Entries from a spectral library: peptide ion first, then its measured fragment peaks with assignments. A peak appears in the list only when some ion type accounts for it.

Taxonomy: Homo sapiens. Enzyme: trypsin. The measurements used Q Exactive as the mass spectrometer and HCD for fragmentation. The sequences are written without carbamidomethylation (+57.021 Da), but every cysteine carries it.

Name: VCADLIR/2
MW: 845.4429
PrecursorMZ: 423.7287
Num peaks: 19
72.08 100 imm. V
86.10 12 imm. L/I
133.04 4 imm. C(cam)
175.12 10 y(1)
204.08 4 internal-CA-CO
232.08 3 internal-CA
232.11 11 a(2)
260.11 17 b(2)
271.18 2 y(2)-NH3
288.20 6 y(2)
300.15 2 internal-ADL
347.10 2 internal-CAD
365.19 4 y(6)-H2O^2
374.19 16 y(6)^2
401.29 17 y(3)
516.31 18 y(4)
587.35 76 y(5)
730.35 2 y(6)-NH3
747.38 55 y(6)
Match confidence: very high, 99%

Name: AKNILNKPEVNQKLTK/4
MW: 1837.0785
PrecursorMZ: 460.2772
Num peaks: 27
129.10 100 y(1)-H2O
130.09 7 y(1)-NH3
147.11 11 y(1)
183.11 7 b(2)-NH3
199.11 7 internal-PE-CO
200.14 40 b(2)
227.10 10 internal-PE
228.13 11 internal-NI
243.15 7 internal-KN
248.16 9 y(2)
314.18 4 b(3)
352.87 7 y(9)^3
361.24 8 y(3)
427.27 9 b(4)
442.52 5 y(15)^4
456.02 5 parent-NH3^4
456.27 4 parent-NH3^4 isotope
489.34 4 y(4)
528.81 36 y(9)^2
540.35 4 b(5)
592.86 6 y(10)^2
649.87 8 y(11)^2
697.91 4 y(12)-NH3^2
706.42 20 y(12)^2
731.44 6 y(6)
830.51 6 y(7)
1056.61 16 y(9)
Match confidence: very high, 99%

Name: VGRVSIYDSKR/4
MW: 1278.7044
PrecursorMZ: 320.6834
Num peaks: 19
129.10 20 a(2)
136.08 100 imm. Y
175.12 31 y(1)
186.62 11 y(3)-H2O^2
195.63 68 y(3)^2
279.10 8 internal-YD
285.20 5 a(3)
303.21 12 y(2)
334.67 20 y(5)^2
372.23 5 y(3)-H2O
390.25 29 y(3)
394.22 56 y(10)^3
400.23 30 internal-GRVS
487.26 5 y(4)-H2O
499.30 6 b(5)
505.27 61 y(4)
584.39 5 a(6)
612.38 9 b(6)
668.33 34 y(5)
Match confidence: very high, 99%